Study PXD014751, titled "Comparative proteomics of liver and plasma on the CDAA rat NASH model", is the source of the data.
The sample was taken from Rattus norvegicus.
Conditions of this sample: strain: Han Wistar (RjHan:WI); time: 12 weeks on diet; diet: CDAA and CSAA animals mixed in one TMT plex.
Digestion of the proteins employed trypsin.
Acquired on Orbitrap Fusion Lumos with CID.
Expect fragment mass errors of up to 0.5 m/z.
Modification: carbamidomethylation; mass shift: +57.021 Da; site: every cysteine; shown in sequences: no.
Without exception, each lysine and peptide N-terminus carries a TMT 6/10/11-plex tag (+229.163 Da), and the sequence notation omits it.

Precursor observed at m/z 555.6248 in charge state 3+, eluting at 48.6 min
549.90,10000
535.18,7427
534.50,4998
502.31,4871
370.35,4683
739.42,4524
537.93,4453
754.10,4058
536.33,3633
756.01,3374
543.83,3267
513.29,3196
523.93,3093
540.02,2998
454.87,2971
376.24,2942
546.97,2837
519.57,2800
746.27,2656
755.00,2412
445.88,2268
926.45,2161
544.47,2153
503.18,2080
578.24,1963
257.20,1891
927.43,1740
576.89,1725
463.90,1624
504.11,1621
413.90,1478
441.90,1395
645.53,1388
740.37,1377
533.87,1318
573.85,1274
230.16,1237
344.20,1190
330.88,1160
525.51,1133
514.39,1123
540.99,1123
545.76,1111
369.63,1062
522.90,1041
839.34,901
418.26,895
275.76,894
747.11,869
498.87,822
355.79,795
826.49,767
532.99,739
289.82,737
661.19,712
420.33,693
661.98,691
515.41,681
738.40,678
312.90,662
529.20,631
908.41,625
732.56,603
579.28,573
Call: NPHCTSPEHK - 99%
Chemical formula: C65[13C]8H115N19[15N]2O21S
Theoretical neutral mass: 1663.8506 Da
Precursor mass error: +1.2 ppm
Bonds covered: 7 of 9
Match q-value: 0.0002
Taxon: Rattus norvegicus
Residues the ladder does not order: P2-H3, P7-E8
Peaks accounted for:
376.24	y1
513.29	y2
257.20	y2²⁺
739.42	y4
826.49	y5
413.90	y5²⁺
544.47	y7²⁺
661.19	y9²⁺
344.20	b1
578.24	b3
289.82	b3²⁺
738.40	b4
369.63	b4²⁺
839.34	b5
420.33	b5²⁺
926.45	b6
463.90	b6²⁺
576.89	b8²⁺
645.53	b9²⁺
908.41	b6-H2O
454.87	b6-H2O²⁺
549.90	p-H2O³⁺
514.39	y2 iso1
579.28	b3 iso1
740.37	y4 iso1